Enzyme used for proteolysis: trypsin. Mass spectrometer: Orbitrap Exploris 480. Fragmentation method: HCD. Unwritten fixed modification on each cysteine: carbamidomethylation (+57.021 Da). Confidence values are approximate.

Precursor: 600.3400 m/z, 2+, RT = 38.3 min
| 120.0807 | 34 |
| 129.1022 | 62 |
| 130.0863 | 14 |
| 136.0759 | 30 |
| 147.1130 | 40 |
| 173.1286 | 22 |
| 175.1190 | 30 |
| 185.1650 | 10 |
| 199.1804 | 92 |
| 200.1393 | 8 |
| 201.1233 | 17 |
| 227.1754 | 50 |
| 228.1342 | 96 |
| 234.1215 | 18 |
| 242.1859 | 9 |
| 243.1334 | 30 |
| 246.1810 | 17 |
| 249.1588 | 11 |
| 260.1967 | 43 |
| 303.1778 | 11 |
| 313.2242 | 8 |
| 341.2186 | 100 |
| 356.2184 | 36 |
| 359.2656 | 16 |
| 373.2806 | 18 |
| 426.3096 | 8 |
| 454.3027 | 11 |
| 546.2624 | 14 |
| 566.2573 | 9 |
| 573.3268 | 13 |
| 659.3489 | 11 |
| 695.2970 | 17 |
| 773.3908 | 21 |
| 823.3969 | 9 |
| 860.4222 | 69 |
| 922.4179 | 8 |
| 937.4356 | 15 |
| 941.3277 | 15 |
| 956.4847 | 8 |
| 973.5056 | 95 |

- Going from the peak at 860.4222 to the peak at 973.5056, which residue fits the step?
  The gap is 113.0834, which matches leucine or isoleucine (L/I), residue mass 113.0841.

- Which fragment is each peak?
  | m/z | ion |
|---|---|
| 175.12 | y(1)+ |
| 303.18 | y(2)+ |
| 546.26 | y(4)+ |
| 659.35 | y(5)+ |
| 773.39 | y(6)+ |
| 860.42 | y(7)+ |
| 973.51 | y(8)+ |
| 227.18 | b(2)+ |
| 956.48 | y(8)-NH3+ |
| 199.18 | a(2)+ |

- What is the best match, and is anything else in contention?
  {"LILSNLNEQR": "99%"}

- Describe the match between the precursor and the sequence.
  The calculated m/z equals 600.3408; accordingly, the error equals -1.3 ppm.

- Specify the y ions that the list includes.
  y1, y2, y4, y5, y6, y7 and y8.

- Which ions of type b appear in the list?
  b2.